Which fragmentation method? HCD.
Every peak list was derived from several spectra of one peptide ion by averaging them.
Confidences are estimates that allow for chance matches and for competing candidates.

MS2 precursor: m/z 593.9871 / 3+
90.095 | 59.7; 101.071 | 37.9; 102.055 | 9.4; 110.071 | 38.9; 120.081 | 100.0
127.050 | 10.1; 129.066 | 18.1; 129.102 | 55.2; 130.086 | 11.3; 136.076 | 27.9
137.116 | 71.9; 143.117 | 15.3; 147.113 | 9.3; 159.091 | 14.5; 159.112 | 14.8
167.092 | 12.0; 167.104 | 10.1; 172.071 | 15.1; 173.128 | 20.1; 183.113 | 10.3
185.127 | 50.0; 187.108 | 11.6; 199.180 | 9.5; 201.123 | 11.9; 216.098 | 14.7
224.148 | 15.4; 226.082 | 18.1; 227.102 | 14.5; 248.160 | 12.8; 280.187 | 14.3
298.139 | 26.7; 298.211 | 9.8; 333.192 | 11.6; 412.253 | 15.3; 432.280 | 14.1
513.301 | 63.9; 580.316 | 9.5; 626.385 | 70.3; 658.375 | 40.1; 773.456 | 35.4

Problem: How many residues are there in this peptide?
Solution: Its length is 17 residues.

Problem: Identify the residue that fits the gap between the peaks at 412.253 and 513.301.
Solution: It works out to 101.048, which fits threonine (T) (residue mass 101.048).

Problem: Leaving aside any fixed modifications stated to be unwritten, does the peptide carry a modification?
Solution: Yes, a heavy SILAC label on K4 and a heavy SILAC label on R17.

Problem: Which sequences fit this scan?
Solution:
#1 GASK[Label:13C(6)15N(2)]GEGLGNQFLTNIR[Label:13C(6)15N(4)]	0.99

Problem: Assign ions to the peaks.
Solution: 101.071: a2; 102.055: E immonium; 120.081: F immonium; 129.066: b2; 172.071: internal GN; 185.127: y1; 216.098: b3; 224.148: internal SK[Label:13C(6)15N(2)]; 298.211: y2; 412.253: y3; 513.301: y4; 626.385: y5; 773.456: y6

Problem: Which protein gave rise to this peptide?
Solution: Ribosome-binding ATPase YchF (ychF, P0ABU2), residues 79 to 95.

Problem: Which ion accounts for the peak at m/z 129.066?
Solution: m/z 129.066 is assigned as b2, that is, the first 2 residues (GA), charge 1+.

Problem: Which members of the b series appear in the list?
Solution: b2 and b3.